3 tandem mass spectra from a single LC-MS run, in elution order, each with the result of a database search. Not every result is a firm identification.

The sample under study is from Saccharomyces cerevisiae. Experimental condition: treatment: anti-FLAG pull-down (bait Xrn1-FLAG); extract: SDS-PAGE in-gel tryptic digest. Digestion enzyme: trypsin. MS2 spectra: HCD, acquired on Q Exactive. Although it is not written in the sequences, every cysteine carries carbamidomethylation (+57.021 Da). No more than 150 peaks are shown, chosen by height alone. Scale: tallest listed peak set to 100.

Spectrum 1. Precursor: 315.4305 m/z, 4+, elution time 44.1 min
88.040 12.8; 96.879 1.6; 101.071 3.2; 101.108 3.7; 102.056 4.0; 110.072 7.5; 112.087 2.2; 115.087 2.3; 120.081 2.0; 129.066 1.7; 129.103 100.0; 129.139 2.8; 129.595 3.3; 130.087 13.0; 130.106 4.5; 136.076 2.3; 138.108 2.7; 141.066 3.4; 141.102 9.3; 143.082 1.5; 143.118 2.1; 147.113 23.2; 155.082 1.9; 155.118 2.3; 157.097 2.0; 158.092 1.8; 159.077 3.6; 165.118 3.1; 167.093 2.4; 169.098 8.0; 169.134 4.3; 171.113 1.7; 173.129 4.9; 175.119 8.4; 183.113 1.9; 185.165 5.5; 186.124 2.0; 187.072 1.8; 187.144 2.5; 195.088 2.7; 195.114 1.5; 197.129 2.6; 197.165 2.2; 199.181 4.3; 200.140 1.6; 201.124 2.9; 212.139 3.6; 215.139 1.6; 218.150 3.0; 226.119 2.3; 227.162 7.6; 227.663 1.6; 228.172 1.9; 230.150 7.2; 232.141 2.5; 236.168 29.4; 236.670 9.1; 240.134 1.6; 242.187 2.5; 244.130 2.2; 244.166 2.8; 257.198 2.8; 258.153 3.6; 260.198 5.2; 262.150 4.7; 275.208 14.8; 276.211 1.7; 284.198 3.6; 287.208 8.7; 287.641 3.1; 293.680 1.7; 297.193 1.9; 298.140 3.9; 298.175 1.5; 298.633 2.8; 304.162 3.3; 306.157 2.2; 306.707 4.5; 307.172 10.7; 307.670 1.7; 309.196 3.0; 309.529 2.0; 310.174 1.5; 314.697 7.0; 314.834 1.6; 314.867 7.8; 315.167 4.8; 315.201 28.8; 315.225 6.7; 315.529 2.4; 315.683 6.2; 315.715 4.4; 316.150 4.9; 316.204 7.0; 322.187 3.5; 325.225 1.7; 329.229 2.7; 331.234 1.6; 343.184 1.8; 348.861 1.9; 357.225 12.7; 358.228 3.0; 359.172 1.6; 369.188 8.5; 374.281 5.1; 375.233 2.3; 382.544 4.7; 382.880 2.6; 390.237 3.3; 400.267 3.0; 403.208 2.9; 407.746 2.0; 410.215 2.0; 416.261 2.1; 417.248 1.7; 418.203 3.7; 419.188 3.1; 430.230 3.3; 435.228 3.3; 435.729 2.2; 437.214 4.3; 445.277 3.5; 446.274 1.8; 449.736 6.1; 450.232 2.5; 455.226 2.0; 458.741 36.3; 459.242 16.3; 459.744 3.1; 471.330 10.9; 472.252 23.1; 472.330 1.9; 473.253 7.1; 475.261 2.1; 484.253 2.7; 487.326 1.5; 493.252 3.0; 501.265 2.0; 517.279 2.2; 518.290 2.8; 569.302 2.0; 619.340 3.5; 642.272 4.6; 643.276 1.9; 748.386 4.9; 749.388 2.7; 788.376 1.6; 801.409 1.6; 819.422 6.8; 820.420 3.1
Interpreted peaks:
147.113 y1
260.198 y2
187.144 y3++
487.326 y4
244.166 y4++
129.103 y1-H2O
130.087 y1-NH3
242.187 y2-H2O
186.124 a2
101.108 imm(K)
102.056 imm(E)
Suggested sequence: NVKETEANLLK 30%; KKGDVEDVGALK 10%
Measured neutral mass: 1257.693 Da

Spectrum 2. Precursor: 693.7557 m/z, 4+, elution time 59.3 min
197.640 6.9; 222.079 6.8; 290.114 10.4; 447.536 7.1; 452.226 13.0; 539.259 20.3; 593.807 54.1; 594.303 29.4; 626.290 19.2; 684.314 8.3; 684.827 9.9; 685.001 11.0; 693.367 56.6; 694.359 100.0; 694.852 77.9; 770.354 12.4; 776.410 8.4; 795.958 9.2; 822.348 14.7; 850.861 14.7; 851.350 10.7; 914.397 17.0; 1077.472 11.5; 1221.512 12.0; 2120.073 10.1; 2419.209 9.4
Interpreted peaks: no ion series assigned
Suggested sequence: none found
Measured neutral mass: 2770.994 Da

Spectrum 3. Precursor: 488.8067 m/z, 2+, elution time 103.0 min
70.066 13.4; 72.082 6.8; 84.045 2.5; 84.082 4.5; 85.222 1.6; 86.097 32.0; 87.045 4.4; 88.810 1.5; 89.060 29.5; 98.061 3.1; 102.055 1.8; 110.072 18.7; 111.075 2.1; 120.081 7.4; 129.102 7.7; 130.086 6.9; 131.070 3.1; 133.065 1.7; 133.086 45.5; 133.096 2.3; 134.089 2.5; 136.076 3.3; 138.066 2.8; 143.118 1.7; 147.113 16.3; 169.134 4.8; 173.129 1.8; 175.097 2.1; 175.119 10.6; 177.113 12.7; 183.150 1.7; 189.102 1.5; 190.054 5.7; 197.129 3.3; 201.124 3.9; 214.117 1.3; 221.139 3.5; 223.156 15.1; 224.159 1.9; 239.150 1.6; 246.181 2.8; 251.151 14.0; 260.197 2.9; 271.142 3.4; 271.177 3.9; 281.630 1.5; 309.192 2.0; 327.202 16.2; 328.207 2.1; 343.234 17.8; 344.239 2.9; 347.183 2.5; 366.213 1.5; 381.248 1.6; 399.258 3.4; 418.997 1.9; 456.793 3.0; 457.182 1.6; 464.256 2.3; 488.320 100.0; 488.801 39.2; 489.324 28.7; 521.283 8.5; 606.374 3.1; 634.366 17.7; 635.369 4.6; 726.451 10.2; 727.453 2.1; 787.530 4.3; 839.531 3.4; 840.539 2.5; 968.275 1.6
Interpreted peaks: no ion series assigned
Suggested sequence: not identified
Measured neutral mass: 975.599 Da
Part of the spectrum fits: HINVGIPVK (2+), giving y1 147.113, y2 246.181, b2 251.151, y3 343.234, b5 521.283, b6 634.366, y7 726.451, y8 839.531